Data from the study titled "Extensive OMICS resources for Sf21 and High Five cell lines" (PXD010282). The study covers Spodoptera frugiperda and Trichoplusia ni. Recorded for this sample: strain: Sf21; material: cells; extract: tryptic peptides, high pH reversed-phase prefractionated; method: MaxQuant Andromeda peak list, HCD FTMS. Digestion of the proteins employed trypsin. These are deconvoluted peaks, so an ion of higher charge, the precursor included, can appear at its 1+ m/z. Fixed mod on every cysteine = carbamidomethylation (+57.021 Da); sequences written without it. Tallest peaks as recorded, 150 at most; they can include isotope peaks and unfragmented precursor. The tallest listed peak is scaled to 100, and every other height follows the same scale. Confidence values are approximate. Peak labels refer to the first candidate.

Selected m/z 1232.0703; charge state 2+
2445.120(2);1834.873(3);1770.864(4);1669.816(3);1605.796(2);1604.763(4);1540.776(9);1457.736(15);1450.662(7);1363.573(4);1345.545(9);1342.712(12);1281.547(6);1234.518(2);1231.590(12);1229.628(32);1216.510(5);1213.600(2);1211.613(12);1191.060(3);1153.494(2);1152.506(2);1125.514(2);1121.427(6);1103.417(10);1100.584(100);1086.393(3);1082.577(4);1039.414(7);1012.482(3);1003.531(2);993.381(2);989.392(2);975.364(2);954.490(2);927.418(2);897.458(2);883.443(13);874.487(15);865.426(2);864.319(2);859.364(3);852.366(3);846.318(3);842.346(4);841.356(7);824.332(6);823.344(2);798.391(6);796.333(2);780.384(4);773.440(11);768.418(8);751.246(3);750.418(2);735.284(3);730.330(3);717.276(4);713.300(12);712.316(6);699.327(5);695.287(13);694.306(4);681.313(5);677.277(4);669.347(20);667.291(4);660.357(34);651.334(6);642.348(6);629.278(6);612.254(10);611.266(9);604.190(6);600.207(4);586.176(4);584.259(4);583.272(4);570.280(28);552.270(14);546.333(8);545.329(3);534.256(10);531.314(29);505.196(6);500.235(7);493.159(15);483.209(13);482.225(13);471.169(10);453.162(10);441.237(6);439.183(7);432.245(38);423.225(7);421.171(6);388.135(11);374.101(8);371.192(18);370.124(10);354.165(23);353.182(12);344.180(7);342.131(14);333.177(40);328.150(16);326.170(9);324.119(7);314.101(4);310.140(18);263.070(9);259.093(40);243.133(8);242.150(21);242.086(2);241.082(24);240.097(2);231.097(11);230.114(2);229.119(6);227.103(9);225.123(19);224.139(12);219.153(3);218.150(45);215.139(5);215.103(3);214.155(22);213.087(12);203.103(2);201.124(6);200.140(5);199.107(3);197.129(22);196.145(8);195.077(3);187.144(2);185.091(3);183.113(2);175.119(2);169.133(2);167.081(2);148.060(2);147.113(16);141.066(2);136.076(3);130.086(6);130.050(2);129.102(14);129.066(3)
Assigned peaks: y1 = 147.113, y2 = 218.150, y3 = 333.177, y4 = 432.245, y5 = 531.314, y6 = 660.357, y7 = 773.440, y8 = 874.487, y9 = 1003.531, y10 = 1100.584, y11 = 1229.628, y12 = 1342.712, y13 = 1457.736, y14 = 1604.763, y16 = 1834.873, b2 = 242.150, b3 = 371.192, b4 = 500.235, b5 = 629.278, b6 = 730.330, b7 = 859.364, b9 = 1121.427, b10 = 1234.518, y1-H2O = 129.102, y1-NH3 = 130.086, y2-H2O = 200.140, y2-NH3 = 201.124, y6-H2O = 642.348, y10-H2O = 1082.577, y11-H2O = 1211.613, y14-CH4SO = 1540.776, y15-CH4SO = 1669.816, y16-CH4SO = 1770.864, b2-H2O = 224.139, b2-NH3 = 225.123, b3-H2O = 353.182, b3-NH3 = 354.165, b4-H2O = 482.225, b4-NH3 = 483.209, b5-H2O = 611.266, b5-NH3 = 612.254, b6-H2O = 712.316, b6-NH3 = 713.300, b7-H2O = 841.356, b7-NH3 = 842.346, b9-H2O = 1103.417, b10-H2O = 1216.510, b11-H2O = 1345.545, a2 = 214.155, internal TI-CO = 187.144, internal TI-H2O = 197.129, internal EP-CO = 199.107, internal ET-CO = 203.103, internal ET-H2O = 213.087, internal VD = 215.103, internal TI = 215.139, internal EP = 227.103, internal DI = 229.119, internal ET = 231.097, internal EE-H2O = 241.082, internal LE = 243.133, internal EE = 259.093, internal M[Oxidation]D = 263.070, internal PET-H2O = 310.140, internal ETI-H2O = 326.170, internal PET = 328.150, internal ETI = 344.180, internal EEE-H2O = 370.124, internal EEE = 388.135, internal PETI = 441.237, internal TEM[Oxidation]D = 493.159, internal EM[Oxidation]DI = 505.196, internal PETIE = 570.280, internal PETIEV = 669.347, y2 isotope = 219.153, internal EE-H2O isotope = 242.086
Assignment: QLEEETEM[Oxidation]DIEPETIEVVDAK (prob. 0.99)
Calculated monoisotopic mass: 2462.1258 Da
Error: +0.1 ppm
Share of listed intensity explained: 75%
Cleavages seen: 19 of 20
Source protein: Probable ribosome biogenesis protein RLP24 (LOC118273987, A0A2H1V6A1)
Position in protein: 145-165
Measured neutral mass: 2462.126 Da